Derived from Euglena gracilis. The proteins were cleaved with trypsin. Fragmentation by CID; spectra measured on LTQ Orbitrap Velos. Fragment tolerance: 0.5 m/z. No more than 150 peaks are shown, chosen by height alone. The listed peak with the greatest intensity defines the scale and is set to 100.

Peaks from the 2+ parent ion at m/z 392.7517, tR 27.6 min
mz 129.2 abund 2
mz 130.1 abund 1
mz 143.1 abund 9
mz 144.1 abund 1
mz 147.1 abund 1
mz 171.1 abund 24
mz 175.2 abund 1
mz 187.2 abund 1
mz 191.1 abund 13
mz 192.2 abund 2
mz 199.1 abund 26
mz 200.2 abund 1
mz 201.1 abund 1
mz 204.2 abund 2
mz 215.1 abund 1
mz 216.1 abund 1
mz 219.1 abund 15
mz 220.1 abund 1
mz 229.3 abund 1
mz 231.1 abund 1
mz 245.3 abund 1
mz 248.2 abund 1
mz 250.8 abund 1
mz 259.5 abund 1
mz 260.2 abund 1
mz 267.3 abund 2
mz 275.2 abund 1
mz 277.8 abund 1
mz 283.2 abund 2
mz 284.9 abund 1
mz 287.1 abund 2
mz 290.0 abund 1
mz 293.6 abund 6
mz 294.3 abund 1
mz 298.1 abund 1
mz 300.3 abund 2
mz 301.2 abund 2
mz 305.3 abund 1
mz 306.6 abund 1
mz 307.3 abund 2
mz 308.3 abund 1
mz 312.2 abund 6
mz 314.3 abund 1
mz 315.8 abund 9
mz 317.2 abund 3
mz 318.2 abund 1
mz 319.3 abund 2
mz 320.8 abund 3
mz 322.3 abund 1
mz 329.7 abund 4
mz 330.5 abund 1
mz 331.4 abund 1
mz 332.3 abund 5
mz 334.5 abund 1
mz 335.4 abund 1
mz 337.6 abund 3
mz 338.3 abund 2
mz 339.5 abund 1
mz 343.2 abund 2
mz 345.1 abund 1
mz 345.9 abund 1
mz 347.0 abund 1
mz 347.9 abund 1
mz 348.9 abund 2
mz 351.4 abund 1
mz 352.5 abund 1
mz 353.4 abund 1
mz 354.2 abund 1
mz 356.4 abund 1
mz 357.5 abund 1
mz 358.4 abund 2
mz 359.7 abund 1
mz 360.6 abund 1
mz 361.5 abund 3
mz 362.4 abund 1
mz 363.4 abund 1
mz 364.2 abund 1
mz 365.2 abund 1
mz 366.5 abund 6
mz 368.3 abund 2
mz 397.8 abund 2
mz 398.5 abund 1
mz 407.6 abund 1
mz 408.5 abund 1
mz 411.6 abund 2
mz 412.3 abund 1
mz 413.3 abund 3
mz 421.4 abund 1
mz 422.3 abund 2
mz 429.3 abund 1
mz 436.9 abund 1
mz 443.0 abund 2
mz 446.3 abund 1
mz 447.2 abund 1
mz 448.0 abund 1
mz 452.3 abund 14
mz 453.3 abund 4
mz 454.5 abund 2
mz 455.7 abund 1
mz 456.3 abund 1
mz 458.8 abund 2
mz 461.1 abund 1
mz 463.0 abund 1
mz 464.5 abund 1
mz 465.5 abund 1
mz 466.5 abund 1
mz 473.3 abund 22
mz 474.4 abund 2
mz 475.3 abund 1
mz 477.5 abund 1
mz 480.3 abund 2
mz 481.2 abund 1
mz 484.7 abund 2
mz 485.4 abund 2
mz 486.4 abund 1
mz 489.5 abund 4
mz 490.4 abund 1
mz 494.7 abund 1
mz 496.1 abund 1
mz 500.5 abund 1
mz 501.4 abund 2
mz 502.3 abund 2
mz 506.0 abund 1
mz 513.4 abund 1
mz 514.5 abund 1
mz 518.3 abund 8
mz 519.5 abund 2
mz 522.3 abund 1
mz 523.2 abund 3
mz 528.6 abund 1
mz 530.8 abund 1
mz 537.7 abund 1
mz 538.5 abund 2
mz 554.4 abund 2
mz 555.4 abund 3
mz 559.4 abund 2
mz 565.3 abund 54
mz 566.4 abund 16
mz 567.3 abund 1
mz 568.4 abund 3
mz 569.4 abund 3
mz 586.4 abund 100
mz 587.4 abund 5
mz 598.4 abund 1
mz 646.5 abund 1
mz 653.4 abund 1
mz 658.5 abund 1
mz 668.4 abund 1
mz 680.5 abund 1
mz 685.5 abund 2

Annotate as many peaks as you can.
171.1 (a2) | 199.1 (b2) | 283.2 (y3-H2O) | 301.2 (y3) | 312.2 (b3) | 413.3 (b4) | 473.3 (y5) | 474.4 (y5 M+1) | 586.4 (y6) | 587.4 (y6 M+1) | 685.5 (y7)

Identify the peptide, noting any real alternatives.
VVITAPGK, 95%

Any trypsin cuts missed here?
None.

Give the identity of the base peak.
m/z: 586.4 | Ion: y6 | Description: the last 6 residues (ITAPGK), charge 1+

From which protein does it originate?
Glyceraldehyde-3-phosphate dehydrogenase (A0A0S3IUP6), residues 244 to 251 (other genes whose proteins hold it: 1).

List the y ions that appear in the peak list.
y3, y5, y6 and y7.